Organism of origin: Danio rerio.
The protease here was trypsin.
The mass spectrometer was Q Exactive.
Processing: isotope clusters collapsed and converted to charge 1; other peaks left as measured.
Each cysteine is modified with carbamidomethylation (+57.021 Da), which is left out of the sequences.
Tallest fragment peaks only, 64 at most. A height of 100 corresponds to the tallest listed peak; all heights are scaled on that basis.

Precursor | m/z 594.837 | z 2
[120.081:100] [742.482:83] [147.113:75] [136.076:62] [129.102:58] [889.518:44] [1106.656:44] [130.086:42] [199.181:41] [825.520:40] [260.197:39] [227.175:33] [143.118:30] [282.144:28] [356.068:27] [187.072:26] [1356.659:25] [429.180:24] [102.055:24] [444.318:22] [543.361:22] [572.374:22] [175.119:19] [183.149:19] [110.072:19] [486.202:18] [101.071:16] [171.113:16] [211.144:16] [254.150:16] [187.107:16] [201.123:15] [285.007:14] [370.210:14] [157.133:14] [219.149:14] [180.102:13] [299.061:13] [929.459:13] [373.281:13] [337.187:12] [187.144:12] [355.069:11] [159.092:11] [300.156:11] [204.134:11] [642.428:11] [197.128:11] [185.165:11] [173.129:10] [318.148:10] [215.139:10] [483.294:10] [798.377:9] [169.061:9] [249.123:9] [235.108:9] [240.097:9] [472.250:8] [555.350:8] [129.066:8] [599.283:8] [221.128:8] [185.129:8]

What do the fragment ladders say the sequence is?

The precursor, m/z 594.837 with charge state 2+, has neutral mass 1187.659 Da.

y ions: C-terminus first, starting mass water plus a proton (19.018):
y1 147.113: +128.095 = K
y2 260.197: +113.084 = L/I
y3 373.281: +113.084 = L/I
y4 444.318: +71.037 = A
y5 572.374: +128.056 = Q
y7 742.482: +170.108 = a mass that would fit A + V, or G + L/I
y8 889.518: +147.036 = M(+15.99)
The gap from the last y ion to the whole peptide (MH+) is 299.15, which corresponds to a mass that would fit L/I + W

b series, N-terminal end first, starting from the mass of a proton (1.007):
b 187.072: +186.065 = a mass that would fit W, or A + D, or E + G
b 300.156: +113.084 = L/I

Putting the steps together: {186.065}LM[+15.9949]{170.108}QALLK. This is not a full sequence. L is written for L/I.

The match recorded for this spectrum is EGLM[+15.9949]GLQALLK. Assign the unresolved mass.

The gap of 186.065 is EG, calculated 186.064.
The gap of 170.108 is GL, calculated 170.106.
Calculated mass 1187.658 Da; observed 1187.659 Da.

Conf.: 0.99
Explained peaks: 101.071 = imm Q; 102.055 = a1; 129.102 = y1-H2O; 130.086 = y1-NH3; 147.113 = y1; 169.061 = b2-H2O; 187.072 = b2; 260.197 = y2; 282.144 = b3-H2O; 300.156 = b3; 318.148 = int. GLM[+15.9949]; 370.210 = int. GLQA; 373.281 = y3; 429.180 = b4-H2O; 444.318 = y4; 486.202 = b5-H2O; 555.350 = y5-NH3; 572.374 = y5; 599.283 = b6-H2O; 742.482 = y7; 798.377 = b8-H2O; 825.520 = y8-CH4SO; 889.518 = y8